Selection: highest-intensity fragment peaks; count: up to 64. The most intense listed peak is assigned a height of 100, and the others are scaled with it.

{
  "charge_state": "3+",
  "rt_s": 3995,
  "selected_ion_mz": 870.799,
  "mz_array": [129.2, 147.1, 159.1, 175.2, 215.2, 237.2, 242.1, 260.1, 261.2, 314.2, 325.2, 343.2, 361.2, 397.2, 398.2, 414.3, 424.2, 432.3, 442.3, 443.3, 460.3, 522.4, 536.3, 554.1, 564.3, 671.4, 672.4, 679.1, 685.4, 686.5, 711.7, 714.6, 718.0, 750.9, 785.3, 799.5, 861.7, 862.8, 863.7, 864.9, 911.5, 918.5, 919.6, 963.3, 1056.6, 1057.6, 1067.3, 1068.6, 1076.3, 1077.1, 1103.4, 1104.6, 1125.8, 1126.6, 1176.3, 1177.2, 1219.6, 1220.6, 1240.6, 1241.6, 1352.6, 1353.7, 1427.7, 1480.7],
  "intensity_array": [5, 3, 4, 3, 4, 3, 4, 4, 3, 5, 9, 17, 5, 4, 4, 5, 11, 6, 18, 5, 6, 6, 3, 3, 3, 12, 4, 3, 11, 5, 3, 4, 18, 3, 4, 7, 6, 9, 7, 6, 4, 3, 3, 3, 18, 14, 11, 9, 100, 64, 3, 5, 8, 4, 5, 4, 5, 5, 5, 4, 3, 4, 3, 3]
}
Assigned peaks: y20++ (1076.3) | b5-H2O (442.3) | y20+++ (718.0) | b4-H2O (343.2) | y6 (671.4) | y19+++ (685.4) | y20-H2O++ (1067.3) | y16++ (862.8) | y10 (1068.6) | y21++ (1125.8) | y7 (799.5) | a5 (432.3) | b5 (460.3) | y22++ (1176.3) | y12 (1240.6) | b4 (361.2) | b5-H2O isotope (443.3) | y1-H2O (129.2) | b3-H2O (242.1) | b3 (260.1) | y6 isotope (672.4) | b2 (159.1) | b14++ (714.6) | y12 isotope (1241.6) | y18++ (963.3) | b14 (1427.7) | y1 (147.1) | y17++ (919.6)
Best match: TGTTVPESIHSFIGDGLVKPEALNK
Assignment confidence: very high
Formula: C116H188N30O38
Theoretical neutral mass: 2609.3701 Da
Intensity explained: 55%
Bond coverage: 14 of 24
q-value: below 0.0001
Protein: Serine/threonine-protein kinase mTOR (MTOR, P42345)
Location: 2471-2495
Observed mass: 2609.375 Da
Order not fixed by the main ion series: T1-G2, H10-I13, G16-V18, P20-N24

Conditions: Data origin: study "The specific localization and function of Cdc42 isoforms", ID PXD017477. The sample analysed here came from Homo sapiens. Sample details: strain: HEK; material: cell lysate; extract: GFP-Trap immunoprecipitation, on-bead trypsin/LysC digest; time: 2 days after transfection. The proteins had been digested by trypsin. Data were collected with HCD fragmentation on Orbitrap Fusion. The fragment scans are low resolution (about ±0.5 m/z).